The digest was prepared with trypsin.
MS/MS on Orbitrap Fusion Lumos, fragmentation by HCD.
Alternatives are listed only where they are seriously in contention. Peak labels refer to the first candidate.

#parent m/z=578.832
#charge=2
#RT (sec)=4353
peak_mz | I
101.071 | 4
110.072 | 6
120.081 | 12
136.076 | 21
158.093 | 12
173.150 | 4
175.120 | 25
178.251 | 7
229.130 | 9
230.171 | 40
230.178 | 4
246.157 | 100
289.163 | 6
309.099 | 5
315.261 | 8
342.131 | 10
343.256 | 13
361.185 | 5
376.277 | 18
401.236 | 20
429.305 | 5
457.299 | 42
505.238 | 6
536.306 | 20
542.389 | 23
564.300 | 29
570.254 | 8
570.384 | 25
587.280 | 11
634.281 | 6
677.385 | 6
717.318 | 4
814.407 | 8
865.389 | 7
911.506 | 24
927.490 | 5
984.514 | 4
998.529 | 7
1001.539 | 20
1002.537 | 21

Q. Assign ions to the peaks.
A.
ion	m/z
y1	175.12
y2	246.16
y3	361.19
y5	587.28
y7	814.41
b1	343.26
b2	457.30
b3	570.38
b6	911.51
y1-NH3	158.09
y2-NH3	229.13
y5-NH3	570.25
a1	315.26
a2	429.31
a3	542.39
internal PED	342.13
intact tag	230.17

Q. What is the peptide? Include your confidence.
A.
  [TMT6plex]-LNIPEDAR (confident)